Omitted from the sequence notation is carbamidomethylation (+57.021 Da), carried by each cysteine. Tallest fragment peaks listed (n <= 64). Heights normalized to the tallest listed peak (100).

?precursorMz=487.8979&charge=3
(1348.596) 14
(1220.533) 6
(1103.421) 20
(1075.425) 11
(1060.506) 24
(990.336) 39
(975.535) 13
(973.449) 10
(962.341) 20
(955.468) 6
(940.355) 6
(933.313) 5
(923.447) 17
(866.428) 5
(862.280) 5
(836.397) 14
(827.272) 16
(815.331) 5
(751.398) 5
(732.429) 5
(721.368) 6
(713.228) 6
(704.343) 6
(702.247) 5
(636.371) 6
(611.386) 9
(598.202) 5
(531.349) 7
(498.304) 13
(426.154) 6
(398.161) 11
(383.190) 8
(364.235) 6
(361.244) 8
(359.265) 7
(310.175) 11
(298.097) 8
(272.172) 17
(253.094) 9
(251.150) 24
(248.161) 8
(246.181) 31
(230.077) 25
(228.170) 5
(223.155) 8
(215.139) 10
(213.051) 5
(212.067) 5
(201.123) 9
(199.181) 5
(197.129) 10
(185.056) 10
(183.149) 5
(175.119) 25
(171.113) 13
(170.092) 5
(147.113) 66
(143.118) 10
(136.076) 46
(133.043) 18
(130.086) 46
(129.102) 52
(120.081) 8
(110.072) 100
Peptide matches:
1. LGACHGDDGGYIVK 0.99
Formula: C62H96N18O21S
Theoretical neutral mass: 1460.6718 Da
Explained intensity: 59%
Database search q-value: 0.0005
Residues whose order the peaks leave open: none
Fragment assignments: 147.11: y1, 246.18: y2, 359.27: y3, 636.37: y6, 751.40: y7, 866.43: y8, 923.45: y9, 1060.51: y10, 1220.53: y11, 1348.60: y13, 171.11: b2, 940.36: b10, 1103.42: b11, 129.10: y1-18, 130.09: y1-17, 228.17: y2-18, 310.18: y6-17^2, 143.12: a2, 1075.43: a11, 230.08: internal DGG, 298.10: internal CH, 426.15: internal GACH, 110.07: imm H, 133.04: imm C(cam), 136.08: imm Y

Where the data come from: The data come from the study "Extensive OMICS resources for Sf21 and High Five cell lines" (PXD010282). Organisms in this study: Spodoptera frugiperda and Trichoplusia ni. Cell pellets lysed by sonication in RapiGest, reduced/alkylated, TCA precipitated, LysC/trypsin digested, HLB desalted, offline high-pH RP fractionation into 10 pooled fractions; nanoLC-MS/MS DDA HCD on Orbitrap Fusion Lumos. The proteins underwent trypsin digestion. Peaks come from MaxQuant's processed lists, in which most multiply charged fragments are given as 1+.